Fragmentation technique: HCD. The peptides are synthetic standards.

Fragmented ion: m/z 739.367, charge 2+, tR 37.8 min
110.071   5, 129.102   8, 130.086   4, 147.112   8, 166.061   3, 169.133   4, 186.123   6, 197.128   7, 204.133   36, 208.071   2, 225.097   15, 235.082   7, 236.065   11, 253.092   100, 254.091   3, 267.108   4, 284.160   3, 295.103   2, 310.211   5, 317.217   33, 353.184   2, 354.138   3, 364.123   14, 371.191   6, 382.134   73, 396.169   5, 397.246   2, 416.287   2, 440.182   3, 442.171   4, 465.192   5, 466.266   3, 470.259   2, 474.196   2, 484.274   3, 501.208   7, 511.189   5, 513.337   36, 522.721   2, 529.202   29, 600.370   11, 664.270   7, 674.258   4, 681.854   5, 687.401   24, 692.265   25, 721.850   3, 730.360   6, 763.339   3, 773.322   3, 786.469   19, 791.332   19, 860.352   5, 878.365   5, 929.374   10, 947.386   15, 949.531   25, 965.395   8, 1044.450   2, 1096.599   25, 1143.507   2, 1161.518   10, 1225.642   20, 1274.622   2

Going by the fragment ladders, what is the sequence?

The neutral mass is 1476.719 Da for the 2+ precursor at m/z 739.367.

y-ion series, C-terminus onward, starting at 19.018 (water plus a proton):
y1 147.112: +128.094 = K
y2 204.133: +57.021 = G
y3 317.217: +113.084 = L/I
y4 416.287: +99.070 = V
y5 513.337: +97.050 = P
y6 600.370: +87.033 = S
y7 687.401: +87.031 = S
y8 786.469: +99.068 = V
y9 949.531: +163.062 = Y
y10 1096.599: +147.068 = F
y11 1225.642: +129.043 = E
MH+ - last y ion: 252.08 = a gap that may be D + H (this step gives no order)

b ions: N-terminus first, starting mass one proton (1.007):
b2 253.092: +252.085 = a gap that may be D + H (this step gives no order)
b3 382.134: +129.042 = E
b4 529.202: +147.068 = F
b5 692.265: +163.063 = Y
b6 791.332: +99.067 = V
b7 878.365: +87.033 = S
b8 965.395: +87.030 = S
b10 1161.518: +196.123 = a gap that may be P + V (this step gives no order)
Last b ion to MH+ minus water: 298.20 = a stretch that the mass alone does not identify

Combined: <252.085>EFYVSSPVLGK. These steps give only the mass of each gap. Mass does not tell L from I, so L stands for either.

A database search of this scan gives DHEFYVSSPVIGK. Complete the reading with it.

Gap 252.085 -> DH (252.086)
Calculated mass 1476.725 Da; observed 1476.719 Da.

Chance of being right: 0.99
Marked peaks: 147.112 y1, 204.133 y2, 317.217 y3, 416.287 y4, 513.337 y5, 600.370 y6, 687.401 y7, 786.469 y8, 949.531 y9, 1096.599 y10, 1225.642 y11, 681.854 y12^2, 253.092 b2, 382.134 b3, 529.202 b4, 692.265 b5, 791.332 b6, 396.169 b6^2, 878.365 b7, 965.395 b8, 1161.518 b10, 129.102 y1-H2O, 130.086 y1-NH3, 186.123 y2-H2O, 466.266 y9-H2O^2, 235.082 b2-H2O, 364.123 b3-H2O, 511.189 b4-H2O, 674.258 b5-H2O, 773.322 b6-H2O, 860.352 b7-H2O, 947.386 b8-H2O, 474.196 b8-H2O^2, 522.721 b9-H2O^2, 1143.507 b10-H2O, 225.097 a2, 354.138 a3, 501.208 a4, 664.270 a5, 763.339 a6, 730.360 precursor-H2O^2, 169.133 int. PV-CO, 197.128 int. PV, 267.108 int. HE, 284.160 int. SPV, 310.211 int. PVI, 371.191 int. VSSP, 397.246 int. SPVI, 440.182 int. EFY, 110.071 imm(H)